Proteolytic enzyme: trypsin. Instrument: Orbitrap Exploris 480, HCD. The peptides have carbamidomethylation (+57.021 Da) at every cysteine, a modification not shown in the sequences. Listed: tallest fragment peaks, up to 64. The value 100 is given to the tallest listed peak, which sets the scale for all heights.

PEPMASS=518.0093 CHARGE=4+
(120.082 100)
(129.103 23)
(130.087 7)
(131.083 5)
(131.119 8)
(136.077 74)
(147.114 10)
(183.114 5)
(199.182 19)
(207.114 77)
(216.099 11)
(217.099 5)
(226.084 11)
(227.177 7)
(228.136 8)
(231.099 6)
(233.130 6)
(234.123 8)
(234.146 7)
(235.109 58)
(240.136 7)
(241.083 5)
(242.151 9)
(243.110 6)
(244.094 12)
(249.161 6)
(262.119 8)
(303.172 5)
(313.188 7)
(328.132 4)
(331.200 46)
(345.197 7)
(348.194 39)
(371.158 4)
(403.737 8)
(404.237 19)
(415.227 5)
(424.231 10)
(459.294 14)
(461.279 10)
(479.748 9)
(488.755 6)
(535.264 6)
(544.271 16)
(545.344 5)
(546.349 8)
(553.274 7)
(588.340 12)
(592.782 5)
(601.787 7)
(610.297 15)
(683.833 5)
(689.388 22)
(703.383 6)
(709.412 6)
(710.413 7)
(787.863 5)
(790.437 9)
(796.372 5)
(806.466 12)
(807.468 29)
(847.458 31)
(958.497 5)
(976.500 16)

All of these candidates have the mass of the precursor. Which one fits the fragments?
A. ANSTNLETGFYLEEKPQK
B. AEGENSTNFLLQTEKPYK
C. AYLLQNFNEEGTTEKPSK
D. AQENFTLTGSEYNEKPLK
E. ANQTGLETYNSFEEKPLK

C

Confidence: 0.99
Peaks accounted for:
- immonium F, 120.082
- y1-H2O+, 129.103
- y1-NH3+, 130.087
- immonium Y, 136.077
- y1+, 147.114
- int LL-CO, 199.182
- a2+, 207.114
- int NE-CO, 216.099
- b2-H2O+, 217.099
- int NE-H2O, 226.084
- int LL, 227.177
- int TE, 231.099
- int NF-CO, 234.123
- y2+, 234.146
- b2+, 235.109
- int LQ, 242.151
- int QN, 243.110
- int NE, 244.094
- int NF, 262.119
- y3-H2O+, 313.188
- y3+, 331.200
- y6++, 345.197
- b3+, 348.194
- y8-H2O++, 415.227
- y8++, 424.231
- y4+, 459.294
- b4+, 461.279
- y9-H2O++, 479.748
- y9++, 488.755
- y10-H2O++, 544.271
- y10++, 553.274
- y5+, 588.340
- y11-NH3++, 601.787
- y11++, 610.297
- y12++, 683.833
- y6+, 689.388
- b6+, 703.383
- y7+, 790.437
- y14-NH3++, 796.372
- y8+, 847.458
- y9-H2O+, 958.497
- y9+, 976.500